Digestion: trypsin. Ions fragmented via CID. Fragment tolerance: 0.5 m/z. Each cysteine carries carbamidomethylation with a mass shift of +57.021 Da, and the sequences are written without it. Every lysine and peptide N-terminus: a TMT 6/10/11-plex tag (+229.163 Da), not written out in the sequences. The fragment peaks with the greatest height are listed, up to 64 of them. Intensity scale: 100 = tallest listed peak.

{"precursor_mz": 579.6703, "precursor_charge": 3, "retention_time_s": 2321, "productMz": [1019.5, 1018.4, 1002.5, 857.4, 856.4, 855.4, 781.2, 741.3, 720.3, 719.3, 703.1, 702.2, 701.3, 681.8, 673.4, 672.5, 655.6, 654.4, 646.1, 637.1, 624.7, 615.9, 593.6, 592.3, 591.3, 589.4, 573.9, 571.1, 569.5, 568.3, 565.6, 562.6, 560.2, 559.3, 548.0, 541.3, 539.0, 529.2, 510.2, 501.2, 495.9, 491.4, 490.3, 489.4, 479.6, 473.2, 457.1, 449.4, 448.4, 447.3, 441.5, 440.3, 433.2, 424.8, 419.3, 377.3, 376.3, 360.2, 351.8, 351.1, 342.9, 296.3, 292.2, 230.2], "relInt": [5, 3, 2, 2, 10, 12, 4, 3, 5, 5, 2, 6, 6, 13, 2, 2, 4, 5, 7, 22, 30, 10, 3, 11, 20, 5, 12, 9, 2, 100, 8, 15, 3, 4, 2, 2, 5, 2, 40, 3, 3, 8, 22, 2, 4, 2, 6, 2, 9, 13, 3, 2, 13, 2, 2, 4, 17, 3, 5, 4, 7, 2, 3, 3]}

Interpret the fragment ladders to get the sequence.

The precursor at m/z 579.6703, charge 3+, has a neutral mass of 1735.989 Da.

y ions: C-terminus first, starting mass water plus a proton (19.018):
y1 376.3: +357.3 = K(+229.16)
y2 490.3: +114.0 = N
y3 591.3: +101.0 = T
y4 719.3: +128.0 = Q
Step from the final y ion to the whole peptide (MH+): 1017.7 = an open gap

Here is the b series, read from the N-terminus and starting from a proton (1.007):
b2 440.3: +439.3 = a mass that would fit L/I + P, after taking off the terminal +229.16
b3 541.3: +101.0 = T
b4 654.4: +113.1 = L/I
b5 741.3: +86.9 = S
b6 855.4: +114.1 = N
b7 1018.4: +163.0 = Y

Together the steps give [439.3 Da]TLSNYQTNK, with each open stretch written as its mass. I and L are not distinguished.

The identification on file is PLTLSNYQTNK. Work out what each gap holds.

The gap of 439.3 is (tmt)-PL, calculated 439.300.
Calculated mass 1735.987 Da; observed 1735.989 Da.

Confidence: confident, 99%
Matched peaks: 510.2 b_7²⁺ | 624.7 b_9²⁺ | 490.3 y_2 | 591.3 y_3 | 376.3 y_1 | 433.2 y_5-NH3²⁺ or y_5-H2O²⁺ | 681.8 b_10²⁺ | 855.4 b_6 | 491.4 y_2+i | 719.3 y_4 | 654.4 b_4 | 377.3 y_1+i | 1018.4 b_7 | 741.3 b_5 | 440.3 b_2 | 541.3 b_3